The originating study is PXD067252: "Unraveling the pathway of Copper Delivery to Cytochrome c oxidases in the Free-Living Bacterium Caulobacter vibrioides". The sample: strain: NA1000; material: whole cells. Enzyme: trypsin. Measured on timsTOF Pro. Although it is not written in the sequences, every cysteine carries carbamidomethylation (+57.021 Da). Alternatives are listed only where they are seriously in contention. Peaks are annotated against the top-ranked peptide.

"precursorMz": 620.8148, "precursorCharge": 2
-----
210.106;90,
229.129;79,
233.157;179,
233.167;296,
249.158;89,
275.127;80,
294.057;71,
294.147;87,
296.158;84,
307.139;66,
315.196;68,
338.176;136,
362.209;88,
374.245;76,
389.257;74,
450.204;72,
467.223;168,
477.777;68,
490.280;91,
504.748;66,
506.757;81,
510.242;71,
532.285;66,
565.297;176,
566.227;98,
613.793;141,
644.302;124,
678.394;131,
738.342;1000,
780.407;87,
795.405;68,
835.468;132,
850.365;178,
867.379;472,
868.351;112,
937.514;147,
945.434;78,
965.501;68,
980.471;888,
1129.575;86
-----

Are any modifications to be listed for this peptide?
No, there is none to report.

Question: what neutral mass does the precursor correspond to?
1239.615 Da; that is (m/z − 1.00728) times 2.

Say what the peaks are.
338.176 -> y2 +YR; 467.223 -> y3 +E; 738.342 -> y6 +GVD; 867.379 -> y7 +E; 980.471 -> y8 +L; 374.245 -> b3 +LFL; 450.204 -> y3-NH3; 850.365 -> y7-NH3; 233.167 -> a2

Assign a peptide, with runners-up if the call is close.
LFLEGVDEYR - 0.99

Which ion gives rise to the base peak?
What appears at m/z 738.342 is y6, namely the last 6 residues (GVDEYR), charge 1+.

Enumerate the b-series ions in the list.
b3.

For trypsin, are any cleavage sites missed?
No missed sites.

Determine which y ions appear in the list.
y2, y3, y6, y7 and y8.